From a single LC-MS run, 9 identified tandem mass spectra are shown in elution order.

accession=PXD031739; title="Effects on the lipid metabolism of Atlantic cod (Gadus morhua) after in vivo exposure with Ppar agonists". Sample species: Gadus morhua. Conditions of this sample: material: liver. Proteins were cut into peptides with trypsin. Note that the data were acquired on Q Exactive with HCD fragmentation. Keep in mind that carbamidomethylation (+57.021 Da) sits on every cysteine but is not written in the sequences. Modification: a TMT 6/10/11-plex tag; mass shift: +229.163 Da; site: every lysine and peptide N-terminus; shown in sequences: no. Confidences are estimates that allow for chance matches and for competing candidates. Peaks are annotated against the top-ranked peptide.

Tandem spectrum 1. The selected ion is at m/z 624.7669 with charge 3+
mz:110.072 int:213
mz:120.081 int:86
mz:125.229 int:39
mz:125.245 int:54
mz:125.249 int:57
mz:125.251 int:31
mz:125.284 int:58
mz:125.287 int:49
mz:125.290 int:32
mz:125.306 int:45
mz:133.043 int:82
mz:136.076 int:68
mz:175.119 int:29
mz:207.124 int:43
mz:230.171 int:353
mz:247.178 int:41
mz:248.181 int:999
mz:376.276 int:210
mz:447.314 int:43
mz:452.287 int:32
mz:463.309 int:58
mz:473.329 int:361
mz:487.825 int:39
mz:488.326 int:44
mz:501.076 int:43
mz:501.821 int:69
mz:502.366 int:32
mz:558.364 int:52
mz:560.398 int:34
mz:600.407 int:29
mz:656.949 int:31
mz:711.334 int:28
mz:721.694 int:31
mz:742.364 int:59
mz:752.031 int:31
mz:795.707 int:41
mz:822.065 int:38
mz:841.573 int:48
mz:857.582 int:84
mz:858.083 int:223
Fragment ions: 230.171 [whole tag]; 376.276 [y1]; 841.573 [y6]; 447.314 [y2]; 560.398 [y3]; 656.949 [b6++]; 600.407 [b5++]
Match: SKKPALIAK
Confidence in the match: strong
PTMs: only the fixed ones
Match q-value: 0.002

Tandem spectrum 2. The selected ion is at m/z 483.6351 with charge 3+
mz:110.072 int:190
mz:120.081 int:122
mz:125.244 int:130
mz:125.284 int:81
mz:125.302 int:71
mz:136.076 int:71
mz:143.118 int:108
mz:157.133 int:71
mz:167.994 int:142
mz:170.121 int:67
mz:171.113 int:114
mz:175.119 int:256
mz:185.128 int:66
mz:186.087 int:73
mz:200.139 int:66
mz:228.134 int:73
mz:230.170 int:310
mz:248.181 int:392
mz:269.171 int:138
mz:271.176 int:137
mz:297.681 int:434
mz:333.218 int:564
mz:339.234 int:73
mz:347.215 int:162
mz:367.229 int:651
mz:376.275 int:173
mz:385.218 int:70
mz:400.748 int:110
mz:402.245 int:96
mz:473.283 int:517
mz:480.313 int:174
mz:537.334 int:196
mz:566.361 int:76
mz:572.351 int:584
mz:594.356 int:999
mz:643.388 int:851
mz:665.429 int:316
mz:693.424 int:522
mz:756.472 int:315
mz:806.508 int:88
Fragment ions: 594.356 [b4]; 643.388 [y6]; 367.229 [b1]; 572.351 [y5]; 693.424 [b5]; 473.283 [y4]; 297.681 [b4++]; 665.429 [a5]; 756.472 [y7]; 230.170 [whole tag]; 175.119 [y1]; 537.334 [b3]; 110.072 [imm H]; 480.313 [b2]; 347.215 [b5++]; 269.171 [b3++]; 271.176 [y2-NH3]; 171.113 [int LG]; 143.118 [int LG-CO]; 402.245 [y3]; 806.508 [b6]; 566.361 [a4]; 339.234 [a1]; 228.134 [int NI]; 186.087 [int AN]; 157.133 [int LA-CO]; 385.218 [y3-NH3]; 185.128 [int LA]; 200.139 [int NI-CO]
Match: HLGGVLAVANIR
Confidence in the match: very strong
PTMs: only the fixed ones
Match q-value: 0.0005
Protein's organism: Gadus morhua

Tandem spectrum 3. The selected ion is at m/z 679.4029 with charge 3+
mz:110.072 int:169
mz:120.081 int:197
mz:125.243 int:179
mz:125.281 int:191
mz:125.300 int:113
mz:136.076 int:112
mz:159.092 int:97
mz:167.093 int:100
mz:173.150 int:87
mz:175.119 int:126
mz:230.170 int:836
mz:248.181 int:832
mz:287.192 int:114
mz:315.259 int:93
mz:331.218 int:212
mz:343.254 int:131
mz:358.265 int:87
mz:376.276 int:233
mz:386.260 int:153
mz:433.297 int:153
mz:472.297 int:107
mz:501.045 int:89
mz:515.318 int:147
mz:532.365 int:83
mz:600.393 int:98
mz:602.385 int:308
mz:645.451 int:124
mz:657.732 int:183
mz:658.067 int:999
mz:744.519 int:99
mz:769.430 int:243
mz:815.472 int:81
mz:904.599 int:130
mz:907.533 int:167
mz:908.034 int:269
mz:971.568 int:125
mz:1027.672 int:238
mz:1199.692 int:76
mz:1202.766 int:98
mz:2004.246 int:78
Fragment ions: 658.067 [p-CH4SO+++]; 230.170 [whole tag]; 602.385 [y6++]; 769.430 [b5-CH4SO]; 376.276 [y1]; 343.254 [b1]; 904.599 [y4]; 472.297 [b2]; 159.092 [imm W]; 315.259 [a1]; 358.265 [y1-H2O]
Match: IEM(+15.99)VDWLGNKK
Confidence in the match: strong
PTMs: oxidation on M3
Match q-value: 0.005
Protein's organism: Gadus morhua

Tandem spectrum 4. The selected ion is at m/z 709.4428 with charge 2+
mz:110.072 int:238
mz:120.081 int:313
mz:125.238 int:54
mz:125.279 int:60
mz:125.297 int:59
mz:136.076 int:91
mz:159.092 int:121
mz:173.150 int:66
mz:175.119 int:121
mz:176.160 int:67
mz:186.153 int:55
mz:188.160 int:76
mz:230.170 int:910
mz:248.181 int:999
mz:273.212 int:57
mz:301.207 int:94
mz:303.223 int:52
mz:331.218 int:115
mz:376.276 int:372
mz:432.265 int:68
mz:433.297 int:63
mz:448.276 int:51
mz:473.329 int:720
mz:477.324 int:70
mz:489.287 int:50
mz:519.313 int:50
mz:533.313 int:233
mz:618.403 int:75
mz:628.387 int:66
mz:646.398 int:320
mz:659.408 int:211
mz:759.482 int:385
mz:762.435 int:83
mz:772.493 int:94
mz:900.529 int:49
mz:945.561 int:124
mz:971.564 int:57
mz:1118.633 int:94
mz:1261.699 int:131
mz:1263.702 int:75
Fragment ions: 230.170 [whole tag]; 473.329 [y2]; 759.482 [b5]; 376.276 [y1]; 646.398 [b4]; 533.313 [b3]; 659.408 [y3]; 945.561 [b6]; 159.092 [imm W]; 331.218 [b1]; 772.493 [y4]; 618.403 [a4]; 432.265 [b2]; 628.387 [b4-H2O]; 303.223 [a1]
Match: TTTIIWPK
Confidence in the match: very strong
PTMs: only the fixed ones
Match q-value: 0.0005
Protein's organism: Gadus morhua

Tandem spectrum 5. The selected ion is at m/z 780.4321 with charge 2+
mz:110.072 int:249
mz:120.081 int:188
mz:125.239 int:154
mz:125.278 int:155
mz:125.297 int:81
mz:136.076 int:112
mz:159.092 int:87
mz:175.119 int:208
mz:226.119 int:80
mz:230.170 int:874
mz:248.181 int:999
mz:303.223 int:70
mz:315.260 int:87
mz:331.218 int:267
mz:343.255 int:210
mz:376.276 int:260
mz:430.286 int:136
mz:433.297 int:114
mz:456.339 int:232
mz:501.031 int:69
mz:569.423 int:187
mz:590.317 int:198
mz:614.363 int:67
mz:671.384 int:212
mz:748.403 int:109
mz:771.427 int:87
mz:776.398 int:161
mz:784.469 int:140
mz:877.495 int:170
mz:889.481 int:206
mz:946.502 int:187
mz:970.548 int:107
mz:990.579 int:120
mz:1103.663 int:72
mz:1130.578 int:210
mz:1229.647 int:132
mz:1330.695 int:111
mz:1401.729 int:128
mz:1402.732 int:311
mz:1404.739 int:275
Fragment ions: 230.170 [whole tag]; 331.218 [b1]; 671.384 [y7]; 1130.578 [y10]; 175.119 [y1]; 889.481 [b5]; 590.317 [b3]; 946.502 [b6]; 776.398 [b4]; 784.469 [y8]; 430.286 [b2]; 1229.647 [y11]; 748.403 [a4]; 970.548 [y9]; 159.092 [imm W]; 771.427 [p-H2O++]; 226.119 [int GPA]; 303.223 [a1]; 614.363 [y6]
Match: TVCWLGPAAISR
Confidence in the match: very strong
PTMs: only the fixed ones
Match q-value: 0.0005
Protein's organism: Gadus morhua

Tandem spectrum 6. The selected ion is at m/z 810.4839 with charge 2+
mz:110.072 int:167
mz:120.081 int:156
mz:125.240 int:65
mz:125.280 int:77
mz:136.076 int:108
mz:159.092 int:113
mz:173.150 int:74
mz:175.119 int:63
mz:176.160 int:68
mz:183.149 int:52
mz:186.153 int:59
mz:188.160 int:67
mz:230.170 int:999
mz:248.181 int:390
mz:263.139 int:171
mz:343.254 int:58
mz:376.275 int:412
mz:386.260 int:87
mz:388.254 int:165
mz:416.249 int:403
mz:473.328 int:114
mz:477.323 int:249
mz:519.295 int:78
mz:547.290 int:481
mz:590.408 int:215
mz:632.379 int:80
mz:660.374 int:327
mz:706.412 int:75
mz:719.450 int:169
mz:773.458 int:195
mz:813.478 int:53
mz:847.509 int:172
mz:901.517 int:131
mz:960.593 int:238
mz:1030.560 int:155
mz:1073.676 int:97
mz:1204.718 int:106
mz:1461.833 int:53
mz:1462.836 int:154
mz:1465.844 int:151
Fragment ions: 230.170 [whole tag]; 547.290 [b2]; 376.275 [y1]; 416.249 [b1]; 660.374 [b3]; 477.323 [y2]; 960.593 [y6]; 590.408 [y3]; 773.458 [b4]; 847.509 [y5]; 719.450 [y4]; 388.254 [a1]; 1030.560 [b6]; 901.517 [b5]; 159.092 [imm W]; 1204.718 [y8]; 1073.676 [y7]; 632.379 [a3]; 519.295 [a2]
Match: WMILQELTK
Confidence in the match: very strong
PTMs: only the fixed ones
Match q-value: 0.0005

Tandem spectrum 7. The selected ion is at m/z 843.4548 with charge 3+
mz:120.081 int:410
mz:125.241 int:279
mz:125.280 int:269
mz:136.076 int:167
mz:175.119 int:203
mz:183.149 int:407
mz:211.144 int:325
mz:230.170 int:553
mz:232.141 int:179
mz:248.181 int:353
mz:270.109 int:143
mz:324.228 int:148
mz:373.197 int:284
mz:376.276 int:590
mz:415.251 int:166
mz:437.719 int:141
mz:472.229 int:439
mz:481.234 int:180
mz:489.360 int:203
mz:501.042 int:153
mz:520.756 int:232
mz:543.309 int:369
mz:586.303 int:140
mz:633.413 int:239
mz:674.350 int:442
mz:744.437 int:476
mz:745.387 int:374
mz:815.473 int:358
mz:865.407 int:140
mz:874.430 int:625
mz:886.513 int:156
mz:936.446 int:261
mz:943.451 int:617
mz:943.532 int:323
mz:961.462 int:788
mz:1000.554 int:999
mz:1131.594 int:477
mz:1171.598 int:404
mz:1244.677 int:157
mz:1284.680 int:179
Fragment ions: 1000.554 [y11]; 961.462 [b7]; 874.430 [b6]; 943.451 [b7-H2O]; 230.170 [whole tag]; 1131.594 [y12]; 744.437 [y7]; 674.350 [b4]; 183.149 [int PL-CO]; 1171.598 [b9]; 745.387 [b5]; 543.309 [b3]; 815.473 [y8]; 211.144 [int PL]; 943.532 [y10]; 175.119 [y1]; 232.141 [y2]; 1284.680 [b10]; 415.251 [b2]; 1244.677 [y13]; 886.513 [y9]; 324.228 [int PLL]
Match: NAQMAESPLLLMGGAAGTLLQGR
Confidence in the match: very strong
PTMs: only the fixed ones
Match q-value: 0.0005
Protein's organism: Gadus morhua

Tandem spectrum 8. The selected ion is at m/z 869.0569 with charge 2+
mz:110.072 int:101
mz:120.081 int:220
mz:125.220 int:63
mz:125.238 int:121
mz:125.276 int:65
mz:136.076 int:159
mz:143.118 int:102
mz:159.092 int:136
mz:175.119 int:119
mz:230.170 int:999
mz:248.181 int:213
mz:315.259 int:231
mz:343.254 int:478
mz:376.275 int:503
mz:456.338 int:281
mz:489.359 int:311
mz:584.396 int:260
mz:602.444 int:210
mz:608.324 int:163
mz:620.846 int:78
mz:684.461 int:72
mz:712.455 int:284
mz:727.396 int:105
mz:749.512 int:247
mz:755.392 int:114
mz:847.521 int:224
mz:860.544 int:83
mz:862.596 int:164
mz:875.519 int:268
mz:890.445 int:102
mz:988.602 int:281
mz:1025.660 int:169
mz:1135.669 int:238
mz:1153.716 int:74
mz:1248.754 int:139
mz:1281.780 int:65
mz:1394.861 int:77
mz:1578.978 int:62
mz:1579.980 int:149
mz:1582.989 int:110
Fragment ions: 230.170 [whole tag]; 376.275 [y1]; 343.254 [b1]; 489.359 [y2]; 712.455 [b4]; 456.338 [b2]; 988.602 [b6]; 875.519 [b5]; 584.396 [b3]; 749.512 [y4]; 1135.669 [b7]; 315.259 [a1]; 847.521 [a5]; 120.081 [imm F]; 602.444 [y3]; 1025.660 [y6]; 862.596 [y5]; 136.076 [imm Y]; 1248.754 [b8]; 860.544 [p-NH3++]; 1394.861 [y9]; 1153.716 [y7]; 684.461 [a4]; 1281.780 [y8]
Match: LLQQYLFLLK
Confidence in the match: very strong
PTMs: only the fixed ones
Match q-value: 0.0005
Protein's organism: Gadus morhua

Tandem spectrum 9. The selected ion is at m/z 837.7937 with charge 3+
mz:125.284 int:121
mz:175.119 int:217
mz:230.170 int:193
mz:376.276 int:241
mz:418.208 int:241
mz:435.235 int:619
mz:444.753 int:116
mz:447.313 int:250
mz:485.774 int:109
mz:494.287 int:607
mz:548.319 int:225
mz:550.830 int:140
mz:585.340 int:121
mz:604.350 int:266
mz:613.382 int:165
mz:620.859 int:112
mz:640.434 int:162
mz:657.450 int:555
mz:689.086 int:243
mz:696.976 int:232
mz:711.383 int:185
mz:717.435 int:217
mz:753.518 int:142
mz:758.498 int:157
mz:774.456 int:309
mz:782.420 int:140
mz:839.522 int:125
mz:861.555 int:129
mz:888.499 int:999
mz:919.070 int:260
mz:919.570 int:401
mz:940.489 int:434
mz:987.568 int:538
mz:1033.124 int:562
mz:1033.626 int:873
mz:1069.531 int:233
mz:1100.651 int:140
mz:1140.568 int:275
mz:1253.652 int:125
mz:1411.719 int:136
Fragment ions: 888.499 [b7]; 435.235 [y3]; 987.568 [b8]; 940.489 [y8]; 774.456 [b6]; 1140.568 [y10]; 604.350 [b4]; 418.208 [y3-NH3]; 1069.531 [y9]; 548.319 [y4]; 717.435 [b5]; 175.119 [y1]; 230.170 [whole tag]; 711.383 [y5]; 782.420 [y6]; 1100.651 [b9]; 1411.719 [y13]; 1253.652 [y11]
Match: SLSSLGNVISALAEGTAYIPYR
Confidence in the match: very strong
PTMs: only the fixed ones
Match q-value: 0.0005